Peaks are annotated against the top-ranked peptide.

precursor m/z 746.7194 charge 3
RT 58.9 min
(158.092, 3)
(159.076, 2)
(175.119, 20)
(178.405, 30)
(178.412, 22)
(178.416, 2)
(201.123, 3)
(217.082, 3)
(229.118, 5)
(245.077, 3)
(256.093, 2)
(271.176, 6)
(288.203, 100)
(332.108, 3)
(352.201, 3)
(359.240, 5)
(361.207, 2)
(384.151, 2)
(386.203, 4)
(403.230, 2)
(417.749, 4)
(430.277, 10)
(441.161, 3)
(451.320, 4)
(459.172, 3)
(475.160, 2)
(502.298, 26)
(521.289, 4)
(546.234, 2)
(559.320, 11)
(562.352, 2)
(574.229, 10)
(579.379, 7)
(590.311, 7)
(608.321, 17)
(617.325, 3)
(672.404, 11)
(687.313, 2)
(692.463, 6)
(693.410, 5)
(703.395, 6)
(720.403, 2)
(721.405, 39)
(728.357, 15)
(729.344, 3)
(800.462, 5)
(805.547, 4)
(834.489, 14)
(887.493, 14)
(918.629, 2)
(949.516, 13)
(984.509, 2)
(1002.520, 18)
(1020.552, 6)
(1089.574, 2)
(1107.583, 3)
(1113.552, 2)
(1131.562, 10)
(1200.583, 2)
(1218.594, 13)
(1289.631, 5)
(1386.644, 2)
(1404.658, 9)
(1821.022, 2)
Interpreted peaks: 175.119 [y1 +R], 288.203 [y2 +I], 359.240 [y3 +A], 430.277 [y4 +A], 559.320 [y5 +E], 672.404 [y6 +L], 800.462 [y7 +Q], 887.493 [y8 +S], 1002.520 [y9 +D], 1131.562 [y10 +E], 1218.594 [y11 +S], 1289.631 [y12 +A], 1404.658 [y13 +D], 521.289 [b2 +[TMTpro]-SE], 608.321 [b3 +S], 721.405 [b4 +L], 834.489 [b5 +I], 949.516 [b6 +D], 1020.552 [b7 +A], 1107.583 [b8 +S], 158.092 [y1-NH3], 271.176 [y2-NH3], 984.509 [y9-H2O], 1113.552 [y10-H2O], 1200.583 [y11-H2O], 1386.644 [y13-H2O], 590.311 [b3-H2O], 703.395 [b4-H2O], 1089.574 [b8-H2O], 693.410 [a4], 159.076 [internal AS], 201.123 [internal SL], 217.082 [internal ES], 229.118 [internal ID], 245.077 [internal ED], 332.108 [internal SED]
Best match: [TMTpro]-SESLIDASEDSQLEAAIR
Confidence in the match: 99%
Modifications: a TMTpro tag on the N-terminus; Formula: C87[13C]7H157N23[15N]2O37; Precursor error: +0.7 ppm; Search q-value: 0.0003; Protein's organism: Homo sapiens; Measured neutral mass: 2237.136 Da; Stretches of unproven order: S1-E2

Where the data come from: Taxon: Homo sapiens. Sample conditions: strain: HCT116; material: cell lysate; extract: soluble fraction after 48-58 °C heat gradient; multiplexed treatments: water control, O-acetyl-ADP-ribose, ADP-ribose, nicotinamide, NAD, AMP (1 mM each). Digestion was done with trypsin. Measured on Orbitrap Fusion Lumos (HCD).